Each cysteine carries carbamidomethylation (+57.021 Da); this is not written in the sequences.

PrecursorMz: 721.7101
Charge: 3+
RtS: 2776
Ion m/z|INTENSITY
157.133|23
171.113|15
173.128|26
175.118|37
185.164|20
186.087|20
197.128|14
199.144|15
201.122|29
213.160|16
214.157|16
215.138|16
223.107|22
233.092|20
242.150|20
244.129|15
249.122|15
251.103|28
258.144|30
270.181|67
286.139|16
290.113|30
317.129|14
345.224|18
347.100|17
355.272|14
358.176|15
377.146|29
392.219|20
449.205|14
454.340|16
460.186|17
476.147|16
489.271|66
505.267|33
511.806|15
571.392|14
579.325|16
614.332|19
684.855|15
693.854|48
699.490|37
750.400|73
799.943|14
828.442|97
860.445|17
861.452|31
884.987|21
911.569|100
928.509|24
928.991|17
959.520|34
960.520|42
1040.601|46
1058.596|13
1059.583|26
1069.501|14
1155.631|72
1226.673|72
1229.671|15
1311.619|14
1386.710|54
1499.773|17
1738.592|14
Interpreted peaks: y1+ +R (175.118), y3+ +AV (345.224), y5+ +LI (571.392), y6+ +K (699.490), y8+ +PD (911.569), y9+ +E (1040.601), y10+ +D (1155.631), y11+ +A (1226.673), y12+ +C (1386.710), y12++ (693.854), y13+ +L (1499.773), y13++ (750.400), y14++ +V (799.943), y15++ +G (828.442), y16++ +L (884.987), y17++ +S (928.509), y9-H2O++ (511.806), y12-H2O++ (684.855), b3-H2O+ (290.113), b4-H2O+ (377.146), internal LG (171.113), internal SL-CO (173.128), internal VL-CO (185.164), internal SL (201.122), internal VL (213.160), internal SY-CO (223.107), internal SY-H2O (233.092), internal DK (244.129), internal SY (251.103), internal SLG (258.144), internal LGV (270.181), internal CAD (347.100), internal KLI (355.272), internal LCAD (460.186), internal CADE (476.147)
Top candidate: GSYSLGVLCADEPDKLIAVR
Match probability: 0.99
PTMs: only the fixed ones
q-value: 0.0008
Source protein: Glutamine--fructose-6-phosphate aminotransferase [isomerizing] (glmS, E6MEZ2)
Precursor neutral mass: 2162.108 Da

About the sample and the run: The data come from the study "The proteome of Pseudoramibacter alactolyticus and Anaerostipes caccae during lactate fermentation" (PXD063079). Species in the dataset: Anaerostipes caccae and Pseudoramibacter alactolyticus. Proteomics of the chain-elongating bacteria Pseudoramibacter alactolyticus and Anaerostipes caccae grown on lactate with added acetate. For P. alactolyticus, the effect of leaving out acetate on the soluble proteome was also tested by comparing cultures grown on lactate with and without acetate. Conditions of this sample: material: cells; time: mid-exponential phase. The protease here was trypsin. Acquisition: HCD on Q Exactive.